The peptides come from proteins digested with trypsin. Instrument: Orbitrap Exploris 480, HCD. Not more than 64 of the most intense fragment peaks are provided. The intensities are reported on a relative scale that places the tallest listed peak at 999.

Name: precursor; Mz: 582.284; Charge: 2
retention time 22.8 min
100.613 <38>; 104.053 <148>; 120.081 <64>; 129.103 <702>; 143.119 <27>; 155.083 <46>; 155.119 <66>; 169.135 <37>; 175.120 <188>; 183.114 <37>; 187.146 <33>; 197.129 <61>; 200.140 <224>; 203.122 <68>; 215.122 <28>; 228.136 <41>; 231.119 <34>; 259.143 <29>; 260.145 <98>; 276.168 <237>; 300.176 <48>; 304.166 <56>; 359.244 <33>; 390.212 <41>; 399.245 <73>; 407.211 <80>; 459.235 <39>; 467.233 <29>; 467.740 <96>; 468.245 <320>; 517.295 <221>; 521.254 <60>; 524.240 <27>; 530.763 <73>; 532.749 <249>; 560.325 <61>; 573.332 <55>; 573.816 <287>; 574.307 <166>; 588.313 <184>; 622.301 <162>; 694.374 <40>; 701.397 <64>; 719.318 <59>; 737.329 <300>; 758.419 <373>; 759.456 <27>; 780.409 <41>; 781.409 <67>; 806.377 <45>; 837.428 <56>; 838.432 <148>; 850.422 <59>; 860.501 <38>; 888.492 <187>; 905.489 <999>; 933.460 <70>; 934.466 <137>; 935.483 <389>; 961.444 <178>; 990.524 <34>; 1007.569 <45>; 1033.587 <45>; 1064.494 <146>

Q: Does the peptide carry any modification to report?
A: Yes, it carries dehydration on T3.

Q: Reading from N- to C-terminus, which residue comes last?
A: Arginine, written R.

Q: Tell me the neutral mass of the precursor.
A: Subtract 1.00728 from the m/z and multiply the result by 2: 1162.553 Da.

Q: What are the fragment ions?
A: 104.053 = Imm-M, 175.120 = y1+, 203.122 = a2+, 231.119 = b2+, 390.212 = y3+, 467.233 = y8++, 521.254 = y4+, 524.240 = y9-NH3++, 532.749 = y9++, 622.301 = y5+, 719.318 = y6-H2O+, 737.329 = y6+, 850.422 = y7+, 933.460 = y8+, 1064.494 = y9+

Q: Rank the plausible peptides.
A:
* VMT(-h2o)LDTMSQR (90%)

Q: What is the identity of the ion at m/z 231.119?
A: What appears at m/z 231.119 is b2+, namely the first 2 residues (VM), charge 1+.

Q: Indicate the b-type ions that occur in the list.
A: b2.